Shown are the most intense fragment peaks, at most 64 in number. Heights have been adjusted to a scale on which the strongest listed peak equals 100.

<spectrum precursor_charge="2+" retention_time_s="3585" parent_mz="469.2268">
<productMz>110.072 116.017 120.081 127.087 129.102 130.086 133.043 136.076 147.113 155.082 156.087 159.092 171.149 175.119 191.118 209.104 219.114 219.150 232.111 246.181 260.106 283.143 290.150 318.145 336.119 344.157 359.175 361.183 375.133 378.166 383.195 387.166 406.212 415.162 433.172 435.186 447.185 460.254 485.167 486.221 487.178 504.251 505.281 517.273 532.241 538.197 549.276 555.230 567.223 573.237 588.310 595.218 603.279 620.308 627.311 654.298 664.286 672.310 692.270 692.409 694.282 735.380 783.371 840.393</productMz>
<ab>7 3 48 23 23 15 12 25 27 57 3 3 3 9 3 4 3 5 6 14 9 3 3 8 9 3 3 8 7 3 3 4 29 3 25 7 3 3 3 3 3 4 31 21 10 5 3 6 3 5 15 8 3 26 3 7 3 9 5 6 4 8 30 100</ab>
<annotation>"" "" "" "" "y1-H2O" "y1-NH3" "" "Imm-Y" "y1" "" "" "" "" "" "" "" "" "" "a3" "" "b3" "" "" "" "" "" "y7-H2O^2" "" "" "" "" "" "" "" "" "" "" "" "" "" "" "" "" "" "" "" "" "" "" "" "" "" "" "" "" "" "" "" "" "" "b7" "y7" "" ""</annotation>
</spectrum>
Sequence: MAGSYPSPK, probability 0.65; else other, probability 0.35

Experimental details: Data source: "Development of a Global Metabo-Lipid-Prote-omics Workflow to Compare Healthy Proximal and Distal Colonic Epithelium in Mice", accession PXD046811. The sample comes from Mus musculus. MTBE/MeOH/NH4Cl extraction; protein pellet lysed in urea, reduced, alkylated, trypsin digested, C18 desalted; nanoLC Q Exactive HF-X, DDA, positive mode. The sample: genotype: wild type; health: healthy. The digest was prepared with trypsin. Data were collected with HCD fragmentation on Q Exactive HF-X.